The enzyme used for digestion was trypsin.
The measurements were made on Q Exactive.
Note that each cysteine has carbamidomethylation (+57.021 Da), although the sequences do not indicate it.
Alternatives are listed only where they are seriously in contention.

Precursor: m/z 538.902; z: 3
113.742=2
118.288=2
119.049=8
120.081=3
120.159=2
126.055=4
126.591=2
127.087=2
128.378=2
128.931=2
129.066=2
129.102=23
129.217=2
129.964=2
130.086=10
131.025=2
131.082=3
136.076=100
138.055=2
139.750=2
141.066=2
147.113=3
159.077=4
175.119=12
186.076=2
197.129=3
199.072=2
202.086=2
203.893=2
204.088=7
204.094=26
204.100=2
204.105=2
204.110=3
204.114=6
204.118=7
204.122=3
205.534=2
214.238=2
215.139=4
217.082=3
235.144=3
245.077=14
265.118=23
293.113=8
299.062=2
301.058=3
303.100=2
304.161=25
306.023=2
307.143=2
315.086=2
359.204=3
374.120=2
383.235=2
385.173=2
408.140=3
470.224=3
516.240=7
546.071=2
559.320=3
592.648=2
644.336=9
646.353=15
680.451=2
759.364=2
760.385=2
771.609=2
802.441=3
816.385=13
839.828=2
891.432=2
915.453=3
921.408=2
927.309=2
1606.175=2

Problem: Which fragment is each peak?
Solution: 175.119 = y1 | 304.161 = y2 | 516.240 = y4 | 644.336 = y5 | 759.364 = y6 | 816.385 = y7 | 915.453 = y8 | 293.113 = b2 | 408.140 = b3 | 265.118 = a2 | 217.082 = int(ED-28) | 245.077 = int(ED) | 374.120 = int(EDE) | 470.224 = int(KPDE) | 136.076 = Imm-Y

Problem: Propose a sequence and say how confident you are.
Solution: YEDEYVGDKPDER [99%]

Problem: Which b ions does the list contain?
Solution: b2 and b3.

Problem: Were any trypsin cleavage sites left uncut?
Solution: No site was missed.